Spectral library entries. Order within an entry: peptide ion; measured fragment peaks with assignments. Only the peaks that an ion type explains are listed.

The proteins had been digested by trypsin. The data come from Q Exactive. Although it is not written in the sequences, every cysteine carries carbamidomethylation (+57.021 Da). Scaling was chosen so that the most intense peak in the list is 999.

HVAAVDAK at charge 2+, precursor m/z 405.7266
"72.081","74" <V immonium>
"84.081","268" <K-NH3 immonium>
"88.040","125" <D immonium>
"101.108","30" <K immonium>
"110.072","999" <H immonium>
"129.102","508" <y1-H2O>
"130.087","202" <y1-NH3>
"143.081","32" <internal AA>
"147.113","399" <y1>
"171.113","23" <internal VA>
"200.139","80" <y2-H2O>
"201.123","26" <y2-NH3>
"209.140","772" <a2>
"218.150","876" <y2>
"237.135","684" <b2>
"242.149","54" <internal VAA>
"286.139","52" <internal AVD>
"290.161","94" <b3-H2O>
"308.171","73" <b3>
"333.177","153" <y3>
"357.175","62" <internal AAVD>
"379.208","128" <b4>
"432.245","26" <y4>
"478.275","55" <b5>
"503.282","22" <y5>
"574.320","318" <y6>
"593.305","298" <b6>
"673.388","192" <y7>
Estimated confidence: high

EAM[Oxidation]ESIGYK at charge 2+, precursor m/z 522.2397
"173.093","270" <a2>
"183.077","127" <b2-H2O>
"258.147","78" <internal SIG>
"259.075","99" <internal M[Oxidation]E-H2O>
"277.086","120" <internal M[Oxidation]E>
"284.126","61" <b3-CH4SO>
"310.177","363" <y2>
"330.113","856" <b3-H2O>
"367.199","999" <y3>
"480.283","363" <y4>
"567.312","587" <y5>
"678.346","249" <y6-H2O>
"696.360","568" <y6>
Estimated confidence: high